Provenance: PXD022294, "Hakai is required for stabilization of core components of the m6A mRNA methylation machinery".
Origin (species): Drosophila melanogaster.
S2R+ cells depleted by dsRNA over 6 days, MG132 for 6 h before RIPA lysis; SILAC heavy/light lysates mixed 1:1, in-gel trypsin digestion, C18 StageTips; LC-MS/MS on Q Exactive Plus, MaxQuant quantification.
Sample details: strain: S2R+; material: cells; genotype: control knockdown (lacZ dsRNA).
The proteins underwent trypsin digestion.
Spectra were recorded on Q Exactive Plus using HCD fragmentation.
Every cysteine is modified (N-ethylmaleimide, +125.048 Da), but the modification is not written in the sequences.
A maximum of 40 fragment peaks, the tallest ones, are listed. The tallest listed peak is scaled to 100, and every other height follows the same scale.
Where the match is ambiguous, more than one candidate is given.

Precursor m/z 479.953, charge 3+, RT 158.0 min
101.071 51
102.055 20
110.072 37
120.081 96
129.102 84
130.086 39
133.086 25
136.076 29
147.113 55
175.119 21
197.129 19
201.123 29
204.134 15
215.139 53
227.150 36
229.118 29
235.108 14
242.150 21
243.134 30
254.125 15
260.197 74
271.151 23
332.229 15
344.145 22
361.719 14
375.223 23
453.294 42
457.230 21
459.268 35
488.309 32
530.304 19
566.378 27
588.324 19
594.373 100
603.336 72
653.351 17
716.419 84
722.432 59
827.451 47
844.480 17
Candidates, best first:
1. NRPILQLDLDLK (prob. 0.99)
Molecular formula: C64H112N18O19
Theoretical neutral mass: 1436.8351 Da
Share of listed intensity explained: 63%
Protein match: Not1, isoform H (Not1, A0A0B4LEZ3)
Protein's organism: Drosophila melanogaster
Observed mass: 1436.837 Da
Order taken from the database: N1-R2, P3-L5
Identified fragments: {"Imm-Q": 101.07, "y1-H2O+": 129.10, "y1-NH3+": 130.09, "y1+": 147.11, "int LD-CO": 201.12, "int LD": 229.12, "int LQ": 242.15, "b2-NH3+": 254.13, "y2+": 260.20, "b2+": 271.15, "int DLD": 344.15, "b6++": 361.72, "y3+": 375.22, "int LDLD": 457.23, "y4+": 488.31, "a5+": 566.38, "b5+": 594.37, "y5+": 603.34, "y6+": 716.42, "b6+": 722.43, "y7-NH3+": 827.45, "y7+": 844.48}